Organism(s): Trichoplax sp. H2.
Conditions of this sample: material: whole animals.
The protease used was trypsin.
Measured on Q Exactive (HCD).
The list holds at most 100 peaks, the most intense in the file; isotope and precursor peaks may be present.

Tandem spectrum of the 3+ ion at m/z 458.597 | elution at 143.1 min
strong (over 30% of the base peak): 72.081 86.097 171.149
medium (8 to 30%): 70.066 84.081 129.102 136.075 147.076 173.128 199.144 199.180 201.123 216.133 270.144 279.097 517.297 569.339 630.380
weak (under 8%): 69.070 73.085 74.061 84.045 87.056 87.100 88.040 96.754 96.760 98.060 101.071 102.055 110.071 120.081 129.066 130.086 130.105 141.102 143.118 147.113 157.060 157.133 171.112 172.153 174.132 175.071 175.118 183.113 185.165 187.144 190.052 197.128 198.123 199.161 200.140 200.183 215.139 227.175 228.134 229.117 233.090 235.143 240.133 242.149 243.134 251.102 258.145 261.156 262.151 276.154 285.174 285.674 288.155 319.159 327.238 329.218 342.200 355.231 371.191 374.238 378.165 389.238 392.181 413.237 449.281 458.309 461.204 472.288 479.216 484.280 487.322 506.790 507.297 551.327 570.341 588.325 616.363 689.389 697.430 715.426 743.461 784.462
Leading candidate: VVYDLSKPPLSR (very strong)
PTMs: none
Molecular formula: C63H104N16O18
Theoretical neutral mass: 1372.7715 Da
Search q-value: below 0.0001
Observed mass: 1372.769 Da
Ions assigned:
70.066,immonium P
72.081,immonium V
73.085,immonium V isotope
84.081,immonium K-NH3
86.097,immonium L/I
87.100,immonium L/I isotope
88.040,immonium D
136.075,immonium Y
171.149,a2
172.153,a2 isotope
173.128,LS-CO internal
174.132,LS-CO internal isotope
175.118,y1
183.113,LS-H2O internal
198.123,SK-H2O internal
199.144,b2
201.123,LS internal
216.133,SK internal
228.134,y4-NH3++
229.117,DL internal
251.102,YD-CO internal
262.151,y2
279.097,YD internal
285.174,y5++
285.674,y5++ isotope
329.218,LSK internal
378.165,VYD internal
392.181,YDL internal
449.281,y8++
472.288,y4
479.216,YDLS internal
506.790,y9++
507.297,y9++ isotope
551.327,y5-H2O
569.339,y5
570.341,y5 isotope
588.325,y10++
697.430,y6
784.462,y7
Apparently also in the isolation window: SSLLQIKE (2+, m/z 459.27): b2 175.071, y2 276.154, b3 288.155, y3 389.238, y4 517.297, y5 630.380, y6 743.461